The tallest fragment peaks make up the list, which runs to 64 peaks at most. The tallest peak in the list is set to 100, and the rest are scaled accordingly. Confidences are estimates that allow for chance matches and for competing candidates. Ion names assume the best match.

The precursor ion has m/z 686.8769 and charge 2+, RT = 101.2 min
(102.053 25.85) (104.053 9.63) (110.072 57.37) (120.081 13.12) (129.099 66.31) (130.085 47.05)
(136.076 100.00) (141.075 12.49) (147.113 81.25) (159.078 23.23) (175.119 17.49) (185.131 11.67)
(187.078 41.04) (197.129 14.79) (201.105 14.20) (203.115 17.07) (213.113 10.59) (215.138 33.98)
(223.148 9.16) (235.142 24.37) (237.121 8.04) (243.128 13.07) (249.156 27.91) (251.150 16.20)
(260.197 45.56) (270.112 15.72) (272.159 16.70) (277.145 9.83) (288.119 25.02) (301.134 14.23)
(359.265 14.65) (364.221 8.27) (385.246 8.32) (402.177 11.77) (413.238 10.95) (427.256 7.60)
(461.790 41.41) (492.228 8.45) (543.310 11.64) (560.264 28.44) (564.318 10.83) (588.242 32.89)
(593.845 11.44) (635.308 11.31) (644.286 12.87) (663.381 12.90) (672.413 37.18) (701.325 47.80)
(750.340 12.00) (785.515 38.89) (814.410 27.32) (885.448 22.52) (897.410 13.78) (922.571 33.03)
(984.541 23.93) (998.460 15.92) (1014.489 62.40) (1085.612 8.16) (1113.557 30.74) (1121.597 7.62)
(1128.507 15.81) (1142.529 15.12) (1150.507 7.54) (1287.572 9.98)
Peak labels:
147.11 y1
260.20 y2
359.27 y3
785.52 y7
922.57 y8
461.79 y8^2+
593.85 y10^2+
288.12 b3
588.24 b5
701.33 b6
814.41 b7
885.45 b8
1014.49 b9
1113.56 b10
130.09 y1-NH3
270.11 b3-H2O
159.08 a2
251.15 int(HL)
402.18 int(TYH)
413.24 int(IAEV)
427.26 int(LIAE)
110.07 H immonium
136.08 Y immonium
Possible peptides:
1. GETYHLIAEVLK (confidence 0.99)
Modifications: none; Precursor error: -0.4 ppm; Share of listed intensity explained: 54%; Bonds covered: 10 of 11; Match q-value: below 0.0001; Organism: Gallus gallus; Observed mass: 1371.739 Da; Residues the ladder does not order: G1-E2

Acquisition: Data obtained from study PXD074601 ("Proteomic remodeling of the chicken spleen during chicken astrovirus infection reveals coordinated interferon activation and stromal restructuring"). The origin of the sample is Gallus gallus. Experimental condition: strain: specific-pathogen-free White Leghorn; material: spleen; time: 4 days post-infection. The proteins were cleaved with trypsin. Spectra were acquired on Q Exactive.